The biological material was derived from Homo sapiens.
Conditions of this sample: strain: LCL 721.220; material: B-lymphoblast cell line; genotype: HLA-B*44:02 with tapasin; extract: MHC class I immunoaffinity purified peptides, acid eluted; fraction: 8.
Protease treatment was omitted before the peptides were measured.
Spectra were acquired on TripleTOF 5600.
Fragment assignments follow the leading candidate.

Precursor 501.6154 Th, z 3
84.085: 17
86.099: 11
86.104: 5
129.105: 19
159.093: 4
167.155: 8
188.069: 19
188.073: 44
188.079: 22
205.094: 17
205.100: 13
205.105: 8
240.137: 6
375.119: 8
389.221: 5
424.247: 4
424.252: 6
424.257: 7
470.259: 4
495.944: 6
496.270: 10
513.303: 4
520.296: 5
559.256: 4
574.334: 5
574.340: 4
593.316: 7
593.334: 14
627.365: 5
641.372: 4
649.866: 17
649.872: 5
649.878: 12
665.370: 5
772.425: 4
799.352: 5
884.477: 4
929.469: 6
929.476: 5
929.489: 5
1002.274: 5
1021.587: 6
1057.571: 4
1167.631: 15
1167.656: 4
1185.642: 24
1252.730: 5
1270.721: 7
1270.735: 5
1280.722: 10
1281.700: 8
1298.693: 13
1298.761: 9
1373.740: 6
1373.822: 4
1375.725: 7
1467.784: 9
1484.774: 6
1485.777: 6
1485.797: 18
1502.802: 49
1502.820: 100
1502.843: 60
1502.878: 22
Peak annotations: immonium L/I 86.099; immonium W 159.093; y1 205.100; b2-H2O 240.137; b4-NH3 470.259; parent-NH3+++ 495.944; b9-H2O++ 520.296; y4 574.334; b10++ 593.334; b11++ 649.872; b8 929.489; b9 1057.571; b10-H2O 1167.631; b10 1185.642; b11-H2O 1280.722; b11-NH3 1281.700; parent 1502.820
Candidate: KEKTAEEIKQIW
How sure: 90%
Mods: none
Formula: C68H111N17O21
Share of listed intensity explained: 31%
Bonds covered: 4 of 11
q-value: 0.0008
Taxon: Homo sapiens
Observed mass: 1501.824 Da
Order taken from the database: K1-I8